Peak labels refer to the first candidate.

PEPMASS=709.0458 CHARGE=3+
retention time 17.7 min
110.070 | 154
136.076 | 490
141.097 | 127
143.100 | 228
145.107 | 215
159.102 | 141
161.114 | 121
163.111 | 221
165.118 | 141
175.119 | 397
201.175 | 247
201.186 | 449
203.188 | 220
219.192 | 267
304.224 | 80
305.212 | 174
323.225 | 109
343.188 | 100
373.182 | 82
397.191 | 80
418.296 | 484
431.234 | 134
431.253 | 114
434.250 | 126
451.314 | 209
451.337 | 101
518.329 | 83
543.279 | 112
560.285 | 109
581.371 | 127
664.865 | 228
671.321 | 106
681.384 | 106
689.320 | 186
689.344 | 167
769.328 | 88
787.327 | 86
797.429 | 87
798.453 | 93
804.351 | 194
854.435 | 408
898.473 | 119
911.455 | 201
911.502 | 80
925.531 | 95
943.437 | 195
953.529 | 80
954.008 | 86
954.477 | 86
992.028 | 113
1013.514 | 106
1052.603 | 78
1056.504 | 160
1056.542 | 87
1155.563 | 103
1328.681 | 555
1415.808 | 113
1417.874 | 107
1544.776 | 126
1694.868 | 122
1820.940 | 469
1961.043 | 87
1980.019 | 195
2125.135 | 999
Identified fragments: 175.12 y1 +R; 431.23 y3 +QQ; 560.29 y4 +E; 689.32 y5 +E; 804.35 y6 +D; 1328.68 y11; 1544.78 y13 +TD; 854.44 y14 2+ +Y; 418.30 b1 +(itraq8)-L; 581.37 b2 +Y; 797.43 b4 +TD; 953.53 b6 +GV; 1052.60 b7 +V; 1694.87 b12; 671.32 y5-H2O; 787.33 y6-NH3; 943.44 y7-NH3; 1056.50 y8-NH3; 1155.56 y9-NH3; 925.53 a6; 2125.14 p; 136.08 imm. Y; 305.21 whole tag
ID: (itraq8)-LYTDGVVLRDEEQQR
Confidence: 99%
Also possible: -
Precursor mass error: +1.8 ppm | Matched intensity: 47% | Backbone bonds with an ion: 10 of 14 | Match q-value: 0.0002 | Source protein: Lipoxygenase (Ahy_A03g010180, A0A445DLT0) | Protein positions: 374-388 | Protein's organism: Arachis hypogaea | Precursor neutral mass: 2124.116 Da | Order taken from the database: T3-D4, G5-V6, L8-R9

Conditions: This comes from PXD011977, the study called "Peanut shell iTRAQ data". The sample comes from Arachis hypogaea. Recorded for this sample: run type: fraction series; material: shell; extract: high-pH reversed-phase peptide fraction; itraq channels: mixed treatment conditions. The digest was prepared with trypsin. The mass spectrometer was TripleTOF 5600.